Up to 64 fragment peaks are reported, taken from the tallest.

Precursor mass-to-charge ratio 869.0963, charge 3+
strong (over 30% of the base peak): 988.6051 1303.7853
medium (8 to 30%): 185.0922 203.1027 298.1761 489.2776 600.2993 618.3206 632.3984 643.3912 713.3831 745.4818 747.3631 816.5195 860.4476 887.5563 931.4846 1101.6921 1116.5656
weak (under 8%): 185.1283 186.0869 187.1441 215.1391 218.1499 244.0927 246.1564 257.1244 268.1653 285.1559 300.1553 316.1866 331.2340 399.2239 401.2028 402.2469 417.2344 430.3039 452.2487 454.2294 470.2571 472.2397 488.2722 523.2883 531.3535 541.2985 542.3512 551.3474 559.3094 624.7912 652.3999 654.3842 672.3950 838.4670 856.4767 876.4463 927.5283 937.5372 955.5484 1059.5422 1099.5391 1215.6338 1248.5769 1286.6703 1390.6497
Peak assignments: y2 246.1564; y4 402.2469; y5 489.2776; y6 618.3206; y7 747.3631; y8 860.4476; y9 931.4846; y10 1059.5422; y11 1116.5656; y12 1215.6338; y13 1286.6703; b2 185.1283; b3 300.1553; b4 401.2028; b5 472.2397; b6 600.2993; b7 713.3831; b8 876.4463; b11 1248.5769; b13 1390.6497; y11-NH3 1099.5391; b5-H2O 454.2294; internal GQA 257.1244; internal VGQ 285.1559
Top hit: AIDTAQIYENEAAVGQAIEESGVAR
Match confidence: 0.99
Not ruled out: nothing close
Molecular formula: C110H177N31O42
Monoisotopic mass: 2604.2667 Da
Error: +0.1 ppm
Intensity explained: 33%
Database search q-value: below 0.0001
Order not shown by the fragments: A1-I2, E9-E11, G22-V23, A24-R25

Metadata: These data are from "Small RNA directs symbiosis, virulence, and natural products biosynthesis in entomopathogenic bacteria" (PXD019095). The sample derives from Photorhabdus laumondii. The peptides come from proteins digested with trypsin. Instrument = Q Exactive.